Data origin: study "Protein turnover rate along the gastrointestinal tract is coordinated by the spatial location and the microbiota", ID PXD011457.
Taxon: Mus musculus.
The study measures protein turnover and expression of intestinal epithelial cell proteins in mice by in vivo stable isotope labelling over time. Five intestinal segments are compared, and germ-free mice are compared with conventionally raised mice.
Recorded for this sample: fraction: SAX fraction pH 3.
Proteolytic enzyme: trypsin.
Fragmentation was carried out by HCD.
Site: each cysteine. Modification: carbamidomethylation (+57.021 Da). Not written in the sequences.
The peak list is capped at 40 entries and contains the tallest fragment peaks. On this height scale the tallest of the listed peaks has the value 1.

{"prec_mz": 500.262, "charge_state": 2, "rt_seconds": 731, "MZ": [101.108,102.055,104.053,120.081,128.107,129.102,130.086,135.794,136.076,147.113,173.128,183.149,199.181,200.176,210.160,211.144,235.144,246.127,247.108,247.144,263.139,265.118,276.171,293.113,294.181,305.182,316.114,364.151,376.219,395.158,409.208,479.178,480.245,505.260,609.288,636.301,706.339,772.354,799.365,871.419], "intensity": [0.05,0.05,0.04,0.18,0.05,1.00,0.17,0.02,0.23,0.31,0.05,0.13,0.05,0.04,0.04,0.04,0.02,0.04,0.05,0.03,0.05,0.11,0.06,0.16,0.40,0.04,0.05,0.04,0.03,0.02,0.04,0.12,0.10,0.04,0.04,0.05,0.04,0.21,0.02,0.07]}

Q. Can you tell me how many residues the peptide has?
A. 8 residues long.

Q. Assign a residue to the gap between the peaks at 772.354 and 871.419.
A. The gap is 99.065, which matches valine (V), residue mass 99.068.

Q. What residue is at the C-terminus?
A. Lysine, symbol K.

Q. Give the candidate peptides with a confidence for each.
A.
- KVYEADFK	99%

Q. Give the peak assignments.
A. {"a1": 101.108, "imm. E": 102.055, "imm. F": 120.081, "y1-H2O": 129.102, "y1-NH3": 130.086, "imm. Y": 136.076, "y1": 147.113, "a2": 200.176, "b2-H2O": 210.160, "b2-NH3": 211.144, "internal VY-CO": 235.144, "internal VY": 263.139, "internal YE-CO": 265.118, "y2-H2O": 276.171, "internal YE": 293.113, "y2": 294.181, "internal EAD": 316.114, "internal YEA": 364.151, "y3": 409.208, "internal YEAD": 479.178, "y4": 480.245, "y5": 609.288, "b6": 706.339, "y6": 772.354, "y7": 871.419}

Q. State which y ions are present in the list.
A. y1, y2, y3, y4, y5, y6 and y7.

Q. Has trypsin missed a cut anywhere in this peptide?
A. 1, after K1.